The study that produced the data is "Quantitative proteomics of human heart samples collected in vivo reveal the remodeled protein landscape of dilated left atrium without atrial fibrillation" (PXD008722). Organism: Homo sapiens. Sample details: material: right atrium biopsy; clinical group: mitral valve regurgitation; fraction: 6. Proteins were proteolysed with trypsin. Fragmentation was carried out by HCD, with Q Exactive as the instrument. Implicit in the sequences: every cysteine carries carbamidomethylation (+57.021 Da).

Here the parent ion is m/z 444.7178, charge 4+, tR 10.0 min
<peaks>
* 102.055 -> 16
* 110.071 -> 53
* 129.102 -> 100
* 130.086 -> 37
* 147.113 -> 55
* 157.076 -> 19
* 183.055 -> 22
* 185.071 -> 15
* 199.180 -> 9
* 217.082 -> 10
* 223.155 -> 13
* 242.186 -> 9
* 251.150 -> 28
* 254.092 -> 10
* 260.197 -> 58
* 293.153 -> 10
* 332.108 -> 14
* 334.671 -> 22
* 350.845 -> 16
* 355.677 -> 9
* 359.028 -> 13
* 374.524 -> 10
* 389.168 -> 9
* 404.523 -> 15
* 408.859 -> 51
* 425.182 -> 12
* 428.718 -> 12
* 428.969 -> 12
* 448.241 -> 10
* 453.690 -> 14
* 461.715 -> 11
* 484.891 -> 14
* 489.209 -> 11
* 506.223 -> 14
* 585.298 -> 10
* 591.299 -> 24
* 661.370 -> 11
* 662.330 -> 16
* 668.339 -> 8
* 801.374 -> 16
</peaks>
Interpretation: HLKSEDEM[Oxidation]KASEDLK, probability 0.90
Molecular formula: C73H122N20O29S; Calculated mass: 1774.8407 Da; Precursor error: +0.8 ppm; Share of listed intensity explained: 58%; Species: Homo sapiens; Order taken from the database: H1-L2, K3-D6, E7-K9, S11-D13
Marked peaks: {"y1-H2O": 129.102, "y2": 260.197, "y1": 147.113, "H immonium": 110.071, "y1-NH3": 130.086, "b2": 251.150, "y5": 591.299, "E immonium": 102.055, "y6": 662.330, "int(SED)": 332.108, "b13^3": 506.223, "a2": 223.155, "precursor-CH4SO^4": 428.718, "precursor-CH4SO^4 13C": 428.969, "y2-H2O": 242.186, "b6^2": 355.677}